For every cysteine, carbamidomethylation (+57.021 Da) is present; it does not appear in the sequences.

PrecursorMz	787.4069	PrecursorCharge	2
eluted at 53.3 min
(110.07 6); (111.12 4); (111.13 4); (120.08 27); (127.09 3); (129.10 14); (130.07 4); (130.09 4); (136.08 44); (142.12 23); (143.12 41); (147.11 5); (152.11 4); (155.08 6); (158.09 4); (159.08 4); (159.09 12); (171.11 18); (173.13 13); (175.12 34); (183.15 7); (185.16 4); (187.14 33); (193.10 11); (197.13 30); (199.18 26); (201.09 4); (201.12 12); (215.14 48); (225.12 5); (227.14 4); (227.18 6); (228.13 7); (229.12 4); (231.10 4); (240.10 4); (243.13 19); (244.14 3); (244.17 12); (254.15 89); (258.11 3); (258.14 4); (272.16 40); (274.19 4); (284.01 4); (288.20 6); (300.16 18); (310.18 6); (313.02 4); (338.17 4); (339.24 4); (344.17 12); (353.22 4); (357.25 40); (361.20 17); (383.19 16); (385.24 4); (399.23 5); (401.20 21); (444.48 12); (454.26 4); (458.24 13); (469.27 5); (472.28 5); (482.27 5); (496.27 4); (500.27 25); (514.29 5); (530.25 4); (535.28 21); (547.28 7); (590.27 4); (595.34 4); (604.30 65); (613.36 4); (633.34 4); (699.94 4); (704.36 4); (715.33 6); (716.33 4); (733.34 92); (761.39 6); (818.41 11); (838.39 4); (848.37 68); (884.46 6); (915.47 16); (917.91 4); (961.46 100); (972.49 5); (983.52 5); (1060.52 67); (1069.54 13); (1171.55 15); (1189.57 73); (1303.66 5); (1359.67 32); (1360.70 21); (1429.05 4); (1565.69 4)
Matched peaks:
175.12 → y1+ +R
361.20 → y2+ +W
547.28 → y3+ +W
604.30 → y4+ +G
733.34 → y5+ +E
848.37 → y6+ +D
961.46 → y7+ +I
1060.52 → y8+ +V
1189.57 → y9+ +E
1359.67 → y11+ +GI
215.14 → b2+ +IT
272.16 → b3+ +G
385.24 → b4+ +I
514.29 → b5+ +E
613.36 → b6+ +V
158.09 → y1-NH3+
344.17 → y2-NH3+
530.25 → y3-NH3+
715.33 → y5-H2O+
1171.55 → y9-H2O+
197.13 → b2-H2O+
254.15 → b3-H2O+
496.27 → b5-H2O+
595.34 → b6-H2O+
187.14 → a2+
244.17 → a3+
357.25 → a4+
143.12 → int(GI-CO)
159.08 → int(TG)
171.11 → int(GI)
201.12 → int(EV-CO)
225.12 → int(IE-H2O)
229.12 → int(EV)
243.13 → int(IE)
300.16 → int(GIE)
401.20 → int(TGIE)
159.09 → imm W
Match: ITGIEVIDEGWWR [high]
Theoretical neutral mass: 1572.7936 Da
Protein: Drebrin-like protein (DBNL, Q9UJU6)
Residues: 398-410
Protein's organism: Homo sapiens
Residues whose order the peaks leave open: I1-T2

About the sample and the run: In terms of species, the sample is from Homo sapiens. These are HCD spectra.